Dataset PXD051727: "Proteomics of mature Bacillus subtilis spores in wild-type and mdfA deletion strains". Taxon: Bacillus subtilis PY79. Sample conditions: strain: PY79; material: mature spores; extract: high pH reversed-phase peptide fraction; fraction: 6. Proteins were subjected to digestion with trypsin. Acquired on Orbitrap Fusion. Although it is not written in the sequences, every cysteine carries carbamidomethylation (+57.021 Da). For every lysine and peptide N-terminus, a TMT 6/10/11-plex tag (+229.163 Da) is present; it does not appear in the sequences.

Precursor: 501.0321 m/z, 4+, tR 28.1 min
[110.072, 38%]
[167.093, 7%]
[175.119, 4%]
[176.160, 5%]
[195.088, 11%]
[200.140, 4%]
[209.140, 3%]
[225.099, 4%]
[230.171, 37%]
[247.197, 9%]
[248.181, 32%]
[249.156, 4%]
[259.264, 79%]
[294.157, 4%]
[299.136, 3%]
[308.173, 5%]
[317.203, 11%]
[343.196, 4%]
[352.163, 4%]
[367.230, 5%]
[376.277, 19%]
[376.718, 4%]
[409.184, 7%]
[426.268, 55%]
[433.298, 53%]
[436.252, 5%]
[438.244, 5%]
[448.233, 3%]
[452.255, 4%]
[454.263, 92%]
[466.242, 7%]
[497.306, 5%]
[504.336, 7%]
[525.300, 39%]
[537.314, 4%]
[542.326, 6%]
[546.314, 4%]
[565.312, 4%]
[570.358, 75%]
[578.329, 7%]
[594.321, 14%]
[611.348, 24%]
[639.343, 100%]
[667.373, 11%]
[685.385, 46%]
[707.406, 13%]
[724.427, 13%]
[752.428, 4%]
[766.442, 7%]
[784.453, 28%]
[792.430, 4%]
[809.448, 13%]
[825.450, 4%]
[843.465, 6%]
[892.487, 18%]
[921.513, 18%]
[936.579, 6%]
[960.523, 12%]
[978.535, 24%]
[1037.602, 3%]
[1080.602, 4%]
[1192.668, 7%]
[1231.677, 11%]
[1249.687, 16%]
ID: SHANIGTIGHVDHGK
Probability correct: 0.99
Not ruled out: none
PTMs: only the fixed ones; Molecular formula: C81[13C]8H143N25[15N]2O25; Calculated mass: 2000.0958 Da; Precursor mass error: +1.8 ppm; Matched intensity: 78%; Bond coverage: 14 of 14; Source protein: Elongation factor Tu (tuf, P33166); Taxon: Bacillus subtilis; Residues the ladder does not order: none
Fragment matches: {"imm. H": 110.07, "internal GH-CO": 167.09, "internal GH": 195.09, "tag ion": 230.17, "internal GHV": 294.16, "internal IGH": 308.17, "b1+": 317.20, "y4++": 343.20, "internal HVD": 352.16, "y1+": 376.28, "b5++": 376.72, "internal GHVD": 409.18, "a2+": 426.27, "y2+": 433.30, "b2-H2O+": 436.25, "y6-H2O++": 452.26, "b2+": 454.26, "a3+": 497.31, "b3+": 525.30, "y8++": 546.31, "y3+": 570.36, "a4+": 611.35, "b4+": 639.34, "y4-H2O+": 667.37, "y4+": 685.39, "a5+": 724.43, "b5+": 752.43, "y5-H2O+": 766.44, "y5+": 784.45, "b6-NH3+": 792.43, "b6+": 809.45, "b7-H2O+": 892.49, "y6+": 921.51, "y7-H2O+": 960.52, "y7+": 978.54, "b9+": 1080.60, "y9+": 1192.67, "y10-H2O+": 1231.68, "y10+": 1249.69}